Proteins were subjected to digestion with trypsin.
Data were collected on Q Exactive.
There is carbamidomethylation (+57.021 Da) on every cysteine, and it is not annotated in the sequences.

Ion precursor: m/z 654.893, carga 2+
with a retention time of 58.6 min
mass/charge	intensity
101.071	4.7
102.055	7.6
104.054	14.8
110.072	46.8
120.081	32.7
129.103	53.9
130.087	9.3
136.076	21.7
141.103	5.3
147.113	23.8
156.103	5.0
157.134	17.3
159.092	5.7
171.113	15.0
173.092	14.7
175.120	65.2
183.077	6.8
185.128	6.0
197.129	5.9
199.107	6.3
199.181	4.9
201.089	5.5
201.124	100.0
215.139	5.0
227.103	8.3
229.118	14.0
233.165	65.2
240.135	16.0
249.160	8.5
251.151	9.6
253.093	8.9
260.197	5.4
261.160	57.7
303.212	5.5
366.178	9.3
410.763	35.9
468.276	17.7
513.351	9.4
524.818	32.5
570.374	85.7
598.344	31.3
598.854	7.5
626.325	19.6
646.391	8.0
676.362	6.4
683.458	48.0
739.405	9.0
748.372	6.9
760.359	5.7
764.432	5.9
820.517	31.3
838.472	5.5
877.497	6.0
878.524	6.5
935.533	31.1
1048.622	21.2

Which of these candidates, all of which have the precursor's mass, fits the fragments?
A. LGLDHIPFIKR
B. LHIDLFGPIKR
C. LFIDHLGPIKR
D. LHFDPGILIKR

Final answer: C, LFIDHLGPIKR. The number of matched b and y ions is 4 for A, 7 for B, 15 for C and 4 for D.

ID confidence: 99%
Marked peaks:
ion	m/z
y1	175.12
y2	303.21
y4	513.35
y5	570.37
y6	683.46
y7	820.52
y7^2+	410.76
y8	935.53
y8^2+	468.28
y9	1048.62
y9^2+	524.82
y10^2+	598.34
b2	261.16
b5	626.33
b6	739.41
a2	233.17
internal LG	171.11
internal ID-28	201.12
internal ID	229.12
internal HL	251.15
internal DH	253.09
internal IDH	366.18
imm H	110.07
imm F	120.08